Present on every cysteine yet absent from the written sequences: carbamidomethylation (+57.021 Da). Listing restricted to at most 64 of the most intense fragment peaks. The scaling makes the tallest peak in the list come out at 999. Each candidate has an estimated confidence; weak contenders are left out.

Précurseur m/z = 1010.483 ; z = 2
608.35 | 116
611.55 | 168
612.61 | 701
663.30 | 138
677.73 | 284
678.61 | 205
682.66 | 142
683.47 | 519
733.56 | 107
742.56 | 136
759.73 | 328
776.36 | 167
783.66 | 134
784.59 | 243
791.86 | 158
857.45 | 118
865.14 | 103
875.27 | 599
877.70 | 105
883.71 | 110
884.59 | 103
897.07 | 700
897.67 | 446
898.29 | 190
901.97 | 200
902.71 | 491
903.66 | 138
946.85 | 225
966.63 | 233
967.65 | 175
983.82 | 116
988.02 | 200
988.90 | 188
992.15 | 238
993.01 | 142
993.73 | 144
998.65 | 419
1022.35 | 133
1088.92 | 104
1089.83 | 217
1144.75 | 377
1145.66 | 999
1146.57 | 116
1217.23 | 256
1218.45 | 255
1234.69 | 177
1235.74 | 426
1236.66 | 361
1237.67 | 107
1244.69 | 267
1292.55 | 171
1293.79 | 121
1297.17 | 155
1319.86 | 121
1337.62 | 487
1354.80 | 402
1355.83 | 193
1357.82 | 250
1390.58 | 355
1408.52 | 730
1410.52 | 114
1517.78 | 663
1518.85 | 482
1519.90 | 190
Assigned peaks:
1145.66,y10
1408.52,b13
612.61,y5
875.27,b8
683.47,y6
1337.62,b12
998.65,y9
1390.58,b13-H2O
1244.69,y11
1357.82,y12
784.59,y7
776.36,b7
663.30,b6
1022.35,b9
857.45,b8-H2O
1146.57,y10 isotope
883.71,y8
First choice: GADCCVLVFDVTAPNTFK(+6) (98%)
Modified residues: a heavy SILAC label on K18
Formula: C82[13C]6H136N22O28S2
Share of listed intensity explained: 37%
Bonds covered: 8 of 17
Organism: Mus musculus
Neutral mass: 2018.951 Da

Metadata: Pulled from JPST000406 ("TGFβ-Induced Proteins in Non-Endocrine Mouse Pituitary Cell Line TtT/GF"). The specimen is from Mus musculus. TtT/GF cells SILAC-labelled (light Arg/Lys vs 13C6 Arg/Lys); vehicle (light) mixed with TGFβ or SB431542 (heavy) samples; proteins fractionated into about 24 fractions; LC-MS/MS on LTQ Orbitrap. Experimental condition: strain: TtT/GF; material: cultured cells; silac mix: vehicle (light) and SB431542 TGFβ receptor I inhibitor (heavy); fraction: fraction 3. The digesting enzyme was trypsin. What were the spectra measured on? LTQ Orbitrap. Fragment tolerance: 0.5 m/z.